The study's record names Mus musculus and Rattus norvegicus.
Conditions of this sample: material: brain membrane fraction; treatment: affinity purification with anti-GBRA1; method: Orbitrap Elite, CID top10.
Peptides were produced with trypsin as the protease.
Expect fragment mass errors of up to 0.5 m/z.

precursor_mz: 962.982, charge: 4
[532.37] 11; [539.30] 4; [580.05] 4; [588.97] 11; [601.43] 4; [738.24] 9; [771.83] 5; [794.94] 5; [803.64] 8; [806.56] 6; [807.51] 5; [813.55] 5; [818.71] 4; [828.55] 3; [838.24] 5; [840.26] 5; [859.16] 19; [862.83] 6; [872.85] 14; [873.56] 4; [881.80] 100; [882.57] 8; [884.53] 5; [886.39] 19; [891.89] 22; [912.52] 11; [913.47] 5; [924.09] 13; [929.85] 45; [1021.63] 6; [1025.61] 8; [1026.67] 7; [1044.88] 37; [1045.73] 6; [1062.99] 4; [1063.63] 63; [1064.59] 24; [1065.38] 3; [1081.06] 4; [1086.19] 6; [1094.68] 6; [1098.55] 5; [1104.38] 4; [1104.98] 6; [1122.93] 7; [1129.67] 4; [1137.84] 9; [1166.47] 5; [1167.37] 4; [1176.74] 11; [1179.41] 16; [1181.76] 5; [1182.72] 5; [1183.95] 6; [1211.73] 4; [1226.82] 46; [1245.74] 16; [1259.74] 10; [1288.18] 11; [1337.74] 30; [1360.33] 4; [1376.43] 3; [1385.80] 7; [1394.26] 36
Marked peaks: 539.30 [y5], 806.56 [y8 +PVA], 1063.63 [y10 +PC[Carbamidomethyl]], 532.37 [y10(2+)], 1176.74 [y11 +L], 588.97 [y11(2+)], 1179.41 [y23(2+)], 1137.84 [b22(2+)], 859.16 [b25(3+) +GWG], 891.89 [b26(3+) +V], 881.80 [b16(2+) or y17(2+)], 929.85 [b27(3+) or b17(2+)], 1044.88 [y21(2+) or b20(2+)], 1064.59 [y10 M+1]
Proposed peptides:
#1 QENKDFVGTTVSSVLRPGGDVSGWGVLPC[Carbamidomethyl]PVAHTQGP, strong
Intensity explained: 48%
Protein match: LHFPL tetraspan subfamily member 4 protein (Lhfpl4, Q5U4E0)
Position in protein: 211-247